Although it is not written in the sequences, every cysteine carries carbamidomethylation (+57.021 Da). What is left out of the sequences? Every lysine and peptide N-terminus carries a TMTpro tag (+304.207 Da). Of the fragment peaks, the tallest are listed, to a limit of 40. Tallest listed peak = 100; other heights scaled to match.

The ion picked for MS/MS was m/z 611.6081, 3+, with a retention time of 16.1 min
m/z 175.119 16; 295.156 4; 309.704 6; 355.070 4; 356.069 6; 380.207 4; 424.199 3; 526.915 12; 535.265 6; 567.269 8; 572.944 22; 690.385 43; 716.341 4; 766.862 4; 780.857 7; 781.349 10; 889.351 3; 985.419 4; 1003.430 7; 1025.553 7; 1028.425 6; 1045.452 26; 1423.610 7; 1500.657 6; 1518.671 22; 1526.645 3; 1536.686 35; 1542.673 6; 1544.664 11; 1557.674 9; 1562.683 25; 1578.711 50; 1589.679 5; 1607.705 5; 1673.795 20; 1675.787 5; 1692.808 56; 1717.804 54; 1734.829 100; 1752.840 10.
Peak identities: 690.385 b3; 1045.452 y8-H3PO4; 175.119 y1; 780.857 b10-H3PO4²⁺; 716.341 b9-H3PO4²⁺; 380.207 b4-H3PO4²⁺; 295.156 y4²⁺; 424.199 y6²⁺
Top hit: RNDS[+79.9663]EEEERER (confidence 99%)
Chemical formula: C62[13C]7H115N22[15N]2O32P | Mass error: +0.1 ppm | Matched intensity: 17% | Protein match: PAX3- and PAX7-binding protein 1 (Paxbp1, P58501) | Location: 13-23

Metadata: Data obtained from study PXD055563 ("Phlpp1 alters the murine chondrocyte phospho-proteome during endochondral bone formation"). The sample derives from Mus musculus. Experimental condition: material: chondrocytes; extract: phosphopeptide enriched (Fe-NTA); fraction: 08. Digestion was done with trypsin. Run on Orbitrap Fusion Lumos.